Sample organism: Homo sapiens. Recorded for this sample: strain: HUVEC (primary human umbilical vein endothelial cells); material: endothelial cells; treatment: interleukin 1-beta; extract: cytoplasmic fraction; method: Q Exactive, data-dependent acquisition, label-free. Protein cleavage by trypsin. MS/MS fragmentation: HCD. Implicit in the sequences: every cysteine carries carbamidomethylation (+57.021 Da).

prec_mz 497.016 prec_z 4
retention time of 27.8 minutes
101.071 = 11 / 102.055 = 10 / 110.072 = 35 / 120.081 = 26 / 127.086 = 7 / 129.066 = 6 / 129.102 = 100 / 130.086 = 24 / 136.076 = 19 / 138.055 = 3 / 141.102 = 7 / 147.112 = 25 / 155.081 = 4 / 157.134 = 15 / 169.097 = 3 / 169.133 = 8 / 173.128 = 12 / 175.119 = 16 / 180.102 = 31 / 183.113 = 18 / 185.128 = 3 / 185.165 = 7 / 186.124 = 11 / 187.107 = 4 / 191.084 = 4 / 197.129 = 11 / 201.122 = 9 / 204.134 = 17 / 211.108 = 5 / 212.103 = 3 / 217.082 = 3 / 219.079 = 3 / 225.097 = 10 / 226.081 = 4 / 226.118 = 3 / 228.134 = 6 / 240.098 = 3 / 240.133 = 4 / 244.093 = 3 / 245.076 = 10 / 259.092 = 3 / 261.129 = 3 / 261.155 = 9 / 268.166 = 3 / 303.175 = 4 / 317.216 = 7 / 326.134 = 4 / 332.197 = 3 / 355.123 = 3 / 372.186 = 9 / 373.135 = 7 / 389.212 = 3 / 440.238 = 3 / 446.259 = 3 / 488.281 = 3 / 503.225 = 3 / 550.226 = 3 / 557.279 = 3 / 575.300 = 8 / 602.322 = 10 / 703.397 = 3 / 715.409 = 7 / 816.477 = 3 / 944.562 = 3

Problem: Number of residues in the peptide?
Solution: 17 residues long.

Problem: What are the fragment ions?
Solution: 102.055 [immonium E]; 110.072 [immonium H]; 129.102 [y1-H2O]; 130.086 [y1-NH3]; 147.112 [y1]; 186.124 [y2-H2O]; 187.107 [y2-NH3]; 197.129 [b2-CH4SO]; 204.134 [y2]; 261.129 [b2]; 268.166 [b3-CH4SO]; 317.216 [y3]; 355.123 [int. ENE-H2O]; 372.186 [int. NEK]; 373.135 [int. ENE]; 446.259 [y4]; 575.300 [y5]; 703.397 [y6]; 816.477 [y7]; 944.562 [y8]

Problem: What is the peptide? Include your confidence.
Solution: LM[Oxidation]ALSHENEKLKEELGK (firm, 99%)

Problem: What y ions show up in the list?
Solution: y1, y2, y3, y4, y5, y6, y7 and y8.

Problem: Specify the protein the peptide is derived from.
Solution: Optineurin (OPTN, Q96CV9), residues 97 to 113.

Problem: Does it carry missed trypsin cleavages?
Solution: Cleavage did not occur after K10 and K12; the total is 2.